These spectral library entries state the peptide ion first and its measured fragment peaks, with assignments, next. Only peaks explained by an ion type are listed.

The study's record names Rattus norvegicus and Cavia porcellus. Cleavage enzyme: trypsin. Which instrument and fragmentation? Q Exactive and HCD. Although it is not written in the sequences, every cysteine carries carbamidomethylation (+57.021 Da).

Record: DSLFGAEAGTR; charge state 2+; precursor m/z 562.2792
[84.045]=12 <immonium E-H2O>
[86.097]=100 <immonium L/I>
[88.040]=3 <a1>
[102.056]=9 <immonium E>
[112.088]=4 <immonium R-NH3>
[120.081]=29 <immonium F>
[158.093]=5 <y1-NH3>
[175.072]=3 <a2>
[175.120]=19 <y1>
[185.057]=3 <b2-H2O>
[203.067]=4 <b2>
[298.141]=8 <b3-H2O>
[404.227]=7 <y4>
[533.267]=3 <y5>
[661.330]=14 <y7>
[808.396]=6 <y8>
Posterior probability: 99%

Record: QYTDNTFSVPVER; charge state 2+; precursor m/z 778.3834
[120.081]=45 <immonium F>
[136.076]=51 <immonium Y>
[158.093]=12 <y1-NH3>
[169.135]=25 <internal VP-CO>
[175.120]=85 <y1>
[197.129]=22 <internal VP>
[201.124]=22 <internal VE-CO>
[216.099]=14 <internal NT>
[229.119]=17 <internal VE>
[264.136]=32 <a2>
[274.120]=21 <b2-H2O>
[275.103]=17 <b2-NH3>
[304.164]=12 <y2>
[326.172]=32 <internal PVE>
[376.152]=14 <b3-NH3>
[483.259]=33 <y4-NH3>
[490.195]=15 <b4-H2O>
[500.285]=100 <y4>
[599.354]=17 <y5>
[686.385]=50 <y6>
[706.275]=14 <b6-NH3>
[769.374]=11 <precursor-H2O++>
[833.454]=55 <y7>
[934.506]=34 <y8>
[1031.518]=12 <y9-NH3>
[1048.540]=33 <y9>
[1163.571]=22 <y10>
[1264.620]=29 <y11>
Posterior probability: 99%

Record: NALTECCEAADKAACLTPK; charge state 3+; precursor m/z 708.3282
[147.113]=61 <y1>
[158.093]=67 <a2>
[186.088]=46 <b2>
[226.156]=29 <y2-H2O>
[244.166]=100 <y2>
[282.146]=18 <b3-NH3>
[299.173]=34 <b3>
[345.215]=16 <y3>
[760.407]=20 <y7>
[1003.533]=16 <y9>
[1074.568]=18 <y10>
[1145.599]=19 <y11>
Posterior probability: 99%

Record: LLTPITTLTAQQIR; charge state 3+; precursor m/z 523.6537
[112.088]=11 <immonium R-NH3>
[158.093]=30 <y1-NH3>
[175.120]=100 <y1>
[199.181]=46 <a2>
[227.177]=23 <b2>
[288.204]=19 <y2>
[416.263]=11 <y3>
[544.322]=26 <y4>
[615.354]=19 <y5>
[716.412]=36 <y6>
Posterior probability: 99%